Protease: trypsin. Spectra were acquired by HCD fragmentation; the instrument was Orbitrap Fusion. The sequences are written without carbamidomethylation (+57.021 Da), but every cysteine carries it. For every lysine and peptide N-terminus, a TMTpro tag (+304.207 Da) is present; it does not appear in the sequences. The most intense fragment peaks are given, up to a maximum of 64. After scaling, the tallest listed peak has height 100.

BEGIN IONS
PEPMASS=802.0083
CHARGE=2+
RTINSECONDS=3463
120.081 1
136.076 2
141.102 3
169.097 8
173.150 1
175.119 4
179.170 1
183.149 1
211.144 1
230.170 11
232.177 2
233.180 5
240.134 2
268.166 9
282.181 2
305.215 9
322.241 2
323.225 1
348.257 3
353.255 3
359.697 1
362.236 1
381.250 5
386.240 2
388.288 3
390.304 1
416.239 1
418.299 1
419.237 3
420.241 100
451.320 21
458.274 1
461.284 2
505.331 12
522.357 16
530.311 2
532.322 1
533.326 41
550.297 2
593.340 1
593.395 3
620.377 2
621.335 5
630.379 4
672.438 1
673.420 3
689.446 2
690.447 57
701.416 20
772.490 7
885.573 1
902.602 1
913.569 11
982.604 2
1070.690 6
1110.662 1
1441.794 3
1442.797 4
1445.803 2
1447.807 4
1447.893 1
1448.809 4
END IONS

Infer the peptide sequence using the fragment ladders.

The 2+ precursor ion, m/z 802.0083, has neutral mass 1602.002 Da.

y series from the C-terminal end, starting value H2O + H+ (19.018):
y1 451.320: +432.302 = K(+304.21)
y2 522.357: +71.037 = A
y3 593.395: +71.038 = A
y4 690.447: +97.052 = P
y6 902.602: +212.155 = maybe L/I + V; order not shown
y8 1070.690: +168.088 = maybe A + P; order not shown
Delta mass, final y ion to intact peptide (MH+): 532.32 = maybe D + L/I, or E + V, or M + P, after taking off the terminal +304.21; order not shown

Series: b; read from: N-terminus; start: a proton (1.007):
b1 420.241: +419.234 = D with the terminal +304.21
b2 533.326: +113.085 = L/I
b3 630.379: +97.053 = P
b4 701.416: +71.037 = A
b6 913.569: +212.153 = maybe L/I + V; order not shown

Together the steps give DLPA[gap 212.153]PAAK, with each open stretch written as its mass. Each L may be isoleucine.

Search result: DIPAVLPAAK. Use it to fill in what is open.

VL accounts for the 212.153 gap (calc. 212.152).
Total: 1602.000 Da calculated, 1602.002 Da from the precursor.

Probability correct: 99%
Annotation: 141.102: int. PA-CO, 169.097: int. PA, 183.149: int. IP-CO, 211.144: int. IP, 240.134: int. PAA, 268.166: int. PAV, 282.181: int. IPA, 305.215: intact tag, 381.250: int. IPAV, 420.241: b1, 451.320: y1, 505.331: a2, 522.357: y2, 533.326: b2, 593.395: y3, 630.379: b3, 672.438: y4-H2O, 673.420: y4-NH3, 690.447: y4, 701.416: b4, 885.573: y6-NH3, 902.602: y6, 913.569: b6, 1070.690: y8